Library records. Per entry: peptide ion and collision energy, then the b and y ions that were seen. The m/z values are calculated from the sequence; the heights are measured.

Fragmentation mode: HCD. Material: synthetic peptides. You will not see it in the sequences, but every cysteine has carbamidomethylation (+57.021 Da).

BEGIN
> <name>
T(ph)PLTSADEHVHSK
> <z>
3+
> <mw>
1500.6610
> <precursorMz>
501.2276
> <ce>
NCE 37
m/z	height	ion
147.1128	1.00	y1+
234.1448	0.45	y2+
304.1692	0.14	y5++
368.6905	0.10	y6++
371.2037	0.54	y3+
426.2039	0.09	y7++
461.7225	0.15	y8++
470.2722	0.32	y4+
505.2385	0.34	y9++
555.7623	0.38	y10++
607.3311	0.31	y5+
612.3044	0.15	y11++
660.8307	0.06	y12++
736.3737	0.21	y6+
851.4006	0.29	y7+
922.4377	0.24	y8+
1009.4697	0.36	y9+
1110.5175	0.25	y10+
1223.6014	0.05	y11+
END

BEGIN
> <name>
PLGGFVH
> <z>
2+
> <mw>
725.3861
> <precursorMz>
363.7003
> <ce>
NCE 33
m/z	height	ion
156.0768	1.00	y1+
211.1441	0.05	b2+
255.1452	0.18	y2+
268.1656	0.02	b3+
325.1870	0.04	b4+
402.2136	0.02	y3+
459.2350	0.02	y4+
472.2554	0.02	b5+
516.2565	0.17	y5+
629.3406	0.09	y6+
END

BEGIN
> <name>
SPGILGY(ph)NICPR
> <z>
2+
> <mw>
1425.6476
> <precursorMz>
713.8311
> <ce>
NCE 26
m/z	height	ion
175.1190	0.05	y1+
185.0921	0.07	b2+
242.1135	0.32	b3+
272.1717	0.22	y2+
355.1976	0.38	b4+
432.2024	0.13	y3+
468.2816	0.30	b5+
525.3031	0.02	b6+
536.7359	0.17	y8++
545.2864	0.04	y4+
593.2780	0.05	y9++
621.7887	0.06	y10++
659.3293	0.09	y5+
670.3151	0.29	y11++
768.3328	0.02	b7+
902.3590	0.13	y6+
959.3805	0.98	y7+
995.4598	0.02	b9+
1072.4646	1.00	y8+
1155.4905	0.04	b10+
1185.5486	0.04	y9+
1242.5701	0.17	y10+
END

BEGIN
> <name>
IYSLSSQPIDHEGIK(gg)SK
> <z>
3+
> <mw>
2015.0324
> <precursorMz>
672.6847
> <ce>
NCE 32
m/z	height	ion
147.1128	0.10	y1+
234.1448	0.17	y2+
277.1547	0.38	b2+
364.1867	0.18	b3+
456.7485	0.05	y7++
476.2827	0.25	y3+
514.2620	0.06	y8++
570.8040	0.02	y9++
589.3668	0.05	y4+
619.3304	0.83	y10++
646.3882	0.25	y5+
683.3597	0.04	y11++
726.8757	0.18	y12++
770.3917	0.57	y13++
770.8857	0.31	b14++
775.4308	0.18	y6+
779.3934	0.02	b7+
826.9338	0.19	y14++
870.4498	0.70	y15++
912.4897	0.31	y7+
951.9814	0.15	y16++
1027.5167	0.27	y8+
1140.6007	0.07	y9+
1237.6536	1.00	y10+
1365.7122	0.02	y11+
1452.7441	0.04	y12+
1539.7761	0.06	y13+
1540.7642	0.03	b14+
END

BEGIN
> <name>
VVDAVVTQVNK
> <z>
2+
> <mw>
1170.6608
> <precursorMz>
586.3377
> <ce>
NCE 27
m/z	height	ion
147.1128	0.05	y1+
199.1441	0.29	b2+
261.1557	0.06	y2+
314.1711	0.20	b3+
360.2242	0.05	y3+
385.2082	0.31	b4+
484.2766	0.13	b5+
488.2827	0.05	y4+
583.3450	0.04	b6+
589.3304	0.23	y5+
684.3926	0.01	b7+
688.3988	0.52	y6+
787.4672	0.28	y7+
812.4512	0.02	b8+
858.5043	0.17	y8+
973.5313	1.00	y9+
1072.5997	0.08	y10+
END